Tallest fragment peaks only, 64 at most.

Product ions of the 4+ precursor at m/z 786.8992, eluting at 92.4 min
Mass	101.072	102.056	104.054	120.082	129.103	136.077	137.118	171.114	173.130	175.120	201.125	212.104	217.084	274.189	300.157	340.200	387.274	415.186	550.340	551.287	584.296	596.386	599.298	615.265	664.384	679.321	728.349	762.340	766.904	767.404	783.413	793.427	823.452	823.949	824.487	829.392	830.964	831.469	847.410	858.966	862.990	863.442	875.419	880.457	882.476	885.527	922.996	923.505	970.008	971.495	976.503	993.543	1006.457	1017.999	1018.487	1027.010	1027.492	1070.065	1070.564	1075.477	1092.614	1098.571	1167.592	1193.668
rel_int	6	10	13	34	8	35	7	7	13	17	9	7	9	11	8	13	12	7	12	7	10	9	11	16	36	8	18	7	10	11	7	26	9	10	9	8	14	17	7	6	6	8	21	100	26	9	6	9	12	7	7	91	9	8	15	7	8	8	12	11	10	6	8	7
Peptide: IGEDAELFMSLYDPNKQTVISENYLVR
Certainty: 99%
Runners-up: -
Modifications: none
Formula: C140H218N34O46S
Precursor mass error: +6.1 ppm
Share of listed intensity explained: 71%
Protein match: Dedicator of cytokinesis protein 2 (DOCK2, Q92608)
Residues: 234-260
Protein's organism: Homo sapiens
Neutral mass: 3143.568 Da
Order taken from the database: I1-G2, A5-E6, S10-L11, Y12-D13, P14-Q17
Annotation:
- 175.120: y1 +R
- 274.189: y2 +V
- 387.274: y3 +L
- 550.340: y4 +Y
- 664.384: y5 +N
- 793.427: y6 +E
- 880.457: y7 +S
- 993.543: y8 +I
- 1092.614: y9 +V
- 1193.668: y10 +T
- 830.964: y14²⁺
- 970.008: y16²⁺ +YD
- 1070.065: y18²⁺ +SL
- 171.114: b2 +IG
- 300.157: b3 +E
- 415.186: b4 +D
- 615.265: b6 +AE
- 728.349: b7 +L
- 875.419: b8 +F
- 1006.457: b9 +M
- 1075.477: b10-H2O
- 1018.487: b18-NH3²⁺
- 173.130: int(SL-CO)
- 201.125: int(SL)
- 212.104: int(PN)
- 217.084: int(SE)
- 340.200: int(PNK)
- 101.072: imm. Q
- 102.056: imm. E
- 104.054: imm. M
- 120.082: imm. F
- 136.077: imm. Y
- 831.469: y14²⁺ M+1
- 1070.564: y18²⁺ M+1

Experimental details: The sample was obtained from Homo sapiens. Conditions of this sample: extract: whole proteome; method: triplex SILAC (light/medium/heavy), basic reversed-phase fractionation, Q Exactive; silac mix: light DMSO, medium lenalidomide 1 uM, heavy lenalidomide 10 uM; fraction: 17. The digest was prepared with trypsin. Note that fragmentation was by HCD.